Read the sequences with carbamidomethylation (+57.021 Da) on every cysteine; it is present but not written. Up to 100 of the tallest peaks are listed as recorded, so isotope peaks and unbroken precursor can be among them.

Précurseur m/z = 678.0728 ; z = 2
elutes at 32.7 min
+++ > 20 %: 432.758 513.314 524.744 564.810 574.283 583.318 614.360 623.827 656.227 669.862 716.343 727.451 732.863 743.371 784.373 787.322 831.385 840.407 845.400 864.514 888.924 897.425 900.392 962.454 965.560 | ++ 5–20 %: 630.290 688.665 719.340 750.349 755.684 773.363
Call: unassigned
A peptide near this m/z would explain some peaks: DLYTHLTPIQR (2+), giving y4+ 513.31, y5+ 614.36, b5+ 630.29, y6+ 727.45, b6+ 743.37

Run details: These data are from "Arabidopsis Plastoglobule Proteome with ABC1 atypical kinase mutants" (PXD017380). This one is from Arabidopsis thaliana. The sample: strain: Col-0; time: 2.5 weeks growth; medium: soil, 16 hour photoperiod. Peptides were produced with trypsin as the protease. The experiment used Q Exactive as its mass spectrometer.